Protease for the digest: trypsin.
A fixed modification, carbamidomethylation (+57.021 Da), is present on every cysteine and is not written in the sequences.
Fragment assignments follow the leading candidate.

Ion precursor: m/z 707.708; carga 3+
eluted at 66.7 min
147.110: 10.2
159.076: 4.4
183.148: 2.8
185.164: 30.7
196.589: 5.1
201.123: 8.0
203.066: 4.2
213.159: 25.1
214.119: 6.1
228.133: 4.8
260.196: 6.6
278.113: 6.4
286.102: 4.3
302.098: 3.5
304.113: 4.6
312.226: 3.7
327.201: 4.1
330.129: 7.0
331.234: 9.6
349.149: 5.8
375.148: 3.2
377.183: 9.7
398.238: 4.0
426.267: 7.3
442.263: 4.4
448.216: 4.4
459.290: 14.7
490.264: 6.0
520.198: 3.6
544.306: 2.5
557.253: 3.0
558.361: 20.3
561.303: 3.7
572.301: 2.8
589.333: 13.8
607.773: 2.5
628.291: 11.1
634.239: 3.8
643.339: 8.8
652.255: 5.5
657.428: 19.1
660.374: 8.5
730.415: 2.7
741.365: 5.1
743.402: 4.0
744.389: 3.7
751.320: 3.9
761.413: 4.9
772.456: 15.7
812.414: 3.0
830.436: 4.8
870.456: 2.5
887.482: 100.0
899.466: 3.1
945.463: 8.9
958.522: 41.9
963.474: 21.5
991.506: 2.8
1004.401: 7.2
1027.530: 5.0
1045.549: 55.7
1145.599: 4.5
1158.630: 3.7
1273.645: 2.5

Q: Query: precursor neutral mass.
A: Take the m/z, subtract 1.00728, multiply what remains by 3, and you get 2120.102 Da.

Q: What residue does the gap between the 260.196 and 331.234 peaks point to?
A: The peaks are 71.038 apart, matching alanine (A) with residue mass 71.037.

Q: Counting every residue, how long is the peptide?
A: The peptide has 20 residues.

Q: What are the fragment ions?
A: y2+ +IK = 260.196, y3+ +A = 331.234, y4+ +Q = 459.290, y5+ +V = 558.361, y6+ +V = 657.428, y7+ +D = 772.456, y8+ +N[Deamidated] = 887.482, y9+ +A = 958.522, y10+ +S = 1045.549, y11+ +I = 1158.630, y12+ +D = 1273.645, b2+ +VI = 213.159, b3+ +V = 312.226, b4+ +N = 426.267, b5+ +Y = 589.333, b6+ +A = 660.374, b7+ +T = 761.413, b9+ +SD = 963.474, y4-NH3+ = 442.263, y8-NH3+ = 870.456, y10-H2O+ = 1027.530, b5-NH3+ = 572.301, b6-NH3+ = 643.339, b7-H2O+ = 743.402, b7-NH3+ = 744.389, b8-H2O+ = 830.436, b9-H2O+ = 945.463, b11-H2O+ = 1145.599, a2+ = 185.164, internal-SA = 159.076, internal-IS = 201.123, internal-SD = 203.066, internal-VN = 214.119, internal-VQ = 228.133, internal-NY = 278.113, internal-TSD-H2O = 286.102, internal-AN[Deamidated]D = 302.098, internal-TSD = 304.113, internal-IVN = 327.201, internal-N[Deamidated]DV = 330.129, internal-NYA = 349.149, internal-ATSD = 375.148, internal-VNY = 377.183, internal-VVQA = 398.238, internal-VNYA = 448.216, internal-IVNY = 490.264

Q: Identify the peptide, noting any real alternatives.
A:
- VIVNYATSDISAN[Deamidated]DVVQAIK 99%